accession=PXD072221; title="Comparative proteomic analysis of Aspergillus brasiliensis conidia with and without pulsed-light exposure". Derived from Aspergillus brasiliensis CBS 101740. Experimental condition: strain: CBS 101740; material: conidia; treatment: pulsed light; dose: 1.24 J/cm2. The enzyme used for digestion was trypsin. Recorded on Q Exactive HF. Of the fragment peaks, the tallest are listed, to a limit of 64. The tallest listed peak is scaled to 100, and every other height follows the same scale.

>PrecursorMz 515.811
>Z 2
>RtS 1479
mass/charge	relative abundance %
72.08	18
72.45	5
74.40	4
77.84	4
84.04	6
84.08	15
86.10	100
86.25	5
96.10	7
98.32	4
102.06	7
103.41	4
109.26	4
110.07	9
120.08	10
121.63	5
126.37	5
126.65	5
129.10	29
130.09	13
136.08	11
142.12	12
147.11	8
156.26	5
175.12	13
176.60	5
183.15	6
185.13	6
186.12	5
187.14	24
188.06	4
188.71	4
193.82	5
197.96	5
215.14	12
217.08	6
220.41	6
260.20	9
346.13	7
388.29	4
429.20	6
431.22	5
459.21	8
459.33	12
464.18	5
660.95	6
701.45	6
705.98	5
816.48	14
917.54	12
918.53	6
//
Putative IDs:
* ITDEIAKLK: very strong
Elemental formula: C46H83N11O15
Intensity explained: 61%
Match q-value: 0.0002
Protein: Sphingolipid long chain base-responsive protein PIL1 (ASPBRDRAFT_673367, A0A1L9UMG1)
Protein positions: 150-158
Taxon: Aspergillus brasiliensis
Precursor neutral mass: 1029.607 Da
Stretches of unproven order: none
Peak annotations: 147.11 y1 | 260.20 y2 | 388.29 y3 | 459.33 y4 | 701.45 y6 | 816.48 y7 | 917.54 y8 | 215.14 b2 | 459.21 b4 | 129.10 y1-18 | 130.09 y1-17 | 187.14 a2 | 185.13 internal-IA | 217.08 internal-TD | 346.13 internal-TDE | 429.20 internal-DEIA | 84.04 imm E-18 | 84.08 imm K-17 | 86.10 imm L/I | 102.06 imm E